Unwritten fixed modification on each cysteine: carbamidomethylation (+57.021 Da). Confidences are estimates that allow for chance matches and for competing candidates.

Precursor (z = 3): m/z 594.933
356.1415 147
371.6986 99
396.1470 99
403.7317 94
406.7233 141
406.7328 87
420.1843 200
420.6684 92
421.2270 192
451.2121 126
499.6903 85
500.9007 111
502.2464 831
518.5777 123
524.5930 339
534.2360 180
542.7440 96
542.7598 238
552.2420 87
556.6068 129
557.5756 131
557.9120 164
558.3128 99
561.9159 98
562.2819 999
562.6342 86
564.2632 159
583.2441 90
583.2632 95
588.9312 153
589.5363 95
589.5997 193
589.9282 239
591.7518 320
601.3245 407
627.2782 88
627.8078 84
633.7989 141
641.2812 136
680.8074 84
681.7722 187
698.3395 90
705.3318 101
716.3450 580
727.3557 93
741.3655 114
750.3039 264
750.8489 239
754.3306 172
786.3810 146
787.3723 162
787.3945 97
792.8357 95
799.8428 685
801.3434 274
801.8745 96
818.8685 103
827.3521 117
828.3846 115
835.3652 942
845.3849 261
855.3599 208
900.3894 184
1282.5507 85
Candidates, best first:
  IAVHHNS[Phospho]VEDVPEEK: 99%
Molecular formula: C73H116N21O29P | Explained intensity: 62% | Cleavages seen: 12 of 14 | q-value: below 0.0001 | Source protein: Zinc fingers and homeoboxes protein 1 (ZHX1, Q9UKY1) | Position in protein: 196-210 | Organism: Homo sapiens | Precursor neutral mass: 1781.777 Da | Residues the ladder does not order: N6-S7, P12-E13
Assigned peaks: y4 = 502.2464; y5 +V = 601.3245; y6 +D = 716.3450; y7 +E = 845.3849; y11²⁺ = 681.7722; y12²⁺ +H = 750.3039; y13²⁺ +V = 799.8428; y14²⁺ +A = 835.3652; b5 = 558.3128; b7²⁺ +NS[Phospho] = 420.1843; b9²⁺ +VE = 534.2360; b10²⁺ +D = 591.7518; b11²⁺ +V = 641.2812; b13²⁺ +PE = 754.3306; b14²⁺ +E = 818.8685; y6-H2O = 698.3395; y10-H3PO4²⁺ = 564.2632; y13-H3PO4²⁺ = 750.8489; y14-H3PO4²⁺ = 786.3810; b7-H3PO4 = 741.3655; b10-H3PO4²⁺ = 542.7598; b10-NH3²⁺ = 583.2441; b12-H2O²⁺ = 680.8074; b13-H3PO4²⁺ = 705.3318; parent-H3PO4³⁺ = 562.2819; parent-H2O³⁺ = 588.9312; int. PEE = 356.1415

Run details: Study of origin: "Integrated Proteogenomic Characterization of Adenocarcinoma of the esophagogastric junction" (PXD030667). organism=Homo sapiens. The digest was prepared with trypsin. The peptides were measured on autoflex.